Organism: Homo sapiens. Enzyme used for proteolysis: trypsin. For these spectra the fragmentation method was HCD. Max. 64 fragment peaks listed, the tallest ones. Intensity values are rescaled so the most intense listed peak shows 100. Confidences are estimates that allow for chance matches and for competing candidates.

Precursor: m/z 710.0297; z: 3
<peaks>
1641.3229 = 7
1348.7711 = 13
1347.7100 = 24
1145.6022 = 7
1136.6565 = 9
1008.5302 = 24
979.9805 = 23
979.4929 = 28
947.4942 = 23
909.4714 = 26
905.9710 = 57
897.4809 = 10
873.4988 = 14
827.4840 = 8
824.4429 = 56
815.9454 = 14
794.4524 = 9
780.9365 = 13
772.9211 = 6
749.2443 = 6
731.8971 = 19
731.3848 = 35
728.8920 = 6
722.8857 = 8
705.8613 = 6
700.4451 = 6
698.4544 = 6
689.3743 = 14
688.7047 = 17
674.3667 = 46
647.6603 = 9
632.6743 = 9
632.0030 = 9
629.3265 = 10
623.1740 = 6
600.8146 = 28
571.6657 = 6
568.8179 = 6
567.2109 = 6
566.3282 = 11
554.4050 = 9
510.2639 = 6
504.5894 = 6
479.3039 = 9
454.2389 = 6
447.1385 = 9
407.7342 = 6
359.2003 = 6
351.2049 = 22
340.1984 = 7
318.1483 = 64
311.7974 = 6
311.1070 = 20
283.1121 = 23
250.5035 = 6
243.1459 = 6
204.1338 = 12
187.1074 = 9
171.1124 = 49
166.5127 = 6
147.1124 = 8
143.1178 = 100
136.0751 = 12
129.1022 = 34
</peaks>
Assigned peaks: y1 +K = 147.1124; y2 +G = 204.1338; y3 +F = 351.2049; y4 +K = 479.3039; y5 +S = 566.3282; y7 +DL = 794.4524; y8 +D = 909.4714; y9 +V = 1008.5302; y10^2 +K = 568.8179; y12 +PN = 1347.7100; y12^2 = 674.3667; y13^2 +N = 731.3848; y14^2 +V = 780.9365; y15^2 +S = 824.4429; y16^2 +Y = 905.9710; y17^2 +M[Oxidation] = 979.4929; b2 +GL = 171.1124; b3 +M[Oxidation] = 318.1483; y1-H2O = 129.1022; y2-NH3 = 187.1074; y13-NH3^2 = 722.8857; y17-CH4SO^2 = 947.4942; a2 = 143.1178; int. NK = 243.1459; int. M[Oxidation]Y-CO = 283.1121; int. M[Oxidation]Y = 311.1070; int. PNK = 340.1984; int. NPNK = 454.2389; Y immonium = 136.0751
Best candidate: GLM[Oxidation]YSVNPNKVDDLSKFGK - 0.99
PTMs: oxidation on M3 | Observed mass: 2127.067 Da